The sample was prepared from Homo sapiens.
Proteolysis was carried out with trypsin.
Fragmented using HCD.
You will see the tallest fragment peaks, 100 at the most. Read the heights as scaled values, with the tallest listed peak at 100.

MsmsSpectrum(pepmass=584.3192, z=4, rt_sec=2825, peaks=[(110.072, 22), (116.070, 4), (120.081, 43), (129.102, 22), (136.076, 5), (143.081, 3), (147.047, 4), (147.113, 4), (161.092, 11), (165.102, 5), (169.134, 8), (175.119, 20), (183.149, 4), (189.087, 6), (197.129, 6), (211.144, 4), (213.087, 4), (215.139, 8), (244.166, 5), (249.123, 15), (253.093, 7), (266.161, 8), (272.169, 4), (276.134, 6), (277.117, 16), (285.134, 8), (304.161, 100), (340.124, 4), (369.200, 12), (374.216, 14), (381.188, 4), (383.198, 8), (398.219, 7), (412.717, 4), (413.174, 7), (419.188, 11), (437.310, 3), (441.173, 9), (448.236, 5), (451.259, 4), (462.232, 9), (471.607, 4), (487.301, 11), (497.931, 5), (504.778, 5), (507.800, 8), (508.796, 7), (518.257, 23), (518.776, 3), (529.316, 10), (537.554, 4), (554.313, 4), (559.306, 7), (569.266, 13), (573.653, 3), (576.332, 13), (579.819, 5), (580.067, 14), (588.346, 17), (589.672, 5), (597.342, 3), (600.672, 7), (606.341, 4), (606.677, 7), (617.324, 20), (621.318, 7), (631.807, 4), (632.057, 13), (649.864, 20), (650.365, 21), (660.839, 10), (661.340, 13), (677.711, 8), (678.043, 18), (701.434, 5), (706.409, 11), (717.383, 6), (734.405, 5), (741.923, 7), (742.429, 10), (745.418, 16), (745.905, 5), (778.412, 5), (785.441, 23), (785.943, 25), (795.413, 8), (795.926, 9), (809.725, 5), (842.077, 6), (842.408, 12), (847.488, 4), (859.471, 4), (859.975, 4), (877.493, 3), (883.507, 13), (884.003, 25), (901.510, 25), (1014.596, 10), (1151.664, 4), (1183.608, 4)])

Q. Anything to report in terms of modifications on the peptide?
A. No, there is none to report.

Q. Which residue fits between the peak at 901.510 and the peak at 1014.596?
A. The separation is 113.086, consistent with leucine or isoleucine (L/I) at residue mass 113.084.

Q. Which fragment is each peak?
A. y1 (175.119), y2 (304.161), y3 (419.188), y4 (518.257), y5 (617.324), y6 (745.418), y8 (901.510), y8^2+ (451.259), y9 (1014.596), y9^2+ (507.800), y10 (1151.664), y10^2+ (576.332), y11^2+ (649.864), y12^2+ (706.409), y13^2+ (741.923), y14^2+ (785.441), y16^2+ (883.507), b2 (189.087), b4 (441.173), b5 (569.266), b5^2+ (285.134), b7^2+ (383.198), b9^2+ (462.232), b10^2+ (518.776), b11 (1183.608), b12^2+ (660.839), b13^2+ (717.383), b16^2+ (859.471), b17^3+ (606.341), b19^3+ (677.711), b5-18^2+ (276.134), a2 (161.092), p-18^4+ (579.819), p-17^4+ (580.067), internal PV-28 (169.134), internal PV (197.129), internal DH (253.093), internal HK (266.161), internal SDH (340.124), internal DHK (381.188), internal LFH (398.219), Imm-H (110.072), Imm-F (120.081), b17^3+ M+1 (606.677), y11^2+ M+1 (650.365), b12^2+ M+1 (661.340), b19^3+ M+1 (678.043), y13^2+ M+1 (742.429), y14^2+ M+1 (785.943), b16^2+ M+1 (859.975), y16^2+ M+1 (884.003)

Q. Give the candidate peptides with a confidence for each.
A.
1. TSDHKPVSALFHIGVKVVDER: 0.99

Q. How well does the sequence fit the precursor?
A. By calculation the m/z is 584.3196, which means an error of -0.6 ppm.

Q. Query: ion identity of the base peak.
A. The ion y2 accounts for m/z 304.161: the last 2 residues (ER), charge 1+.

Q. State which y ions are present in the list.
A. y1, y2, y3, y4, y5, y6, y8, y9, y10, y11, y12, y13, y14 and y16.

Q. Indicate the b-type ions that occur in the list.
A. b2, b4, b5, b7, b9, b10, b11, b12, b13, b16, b17 and b19.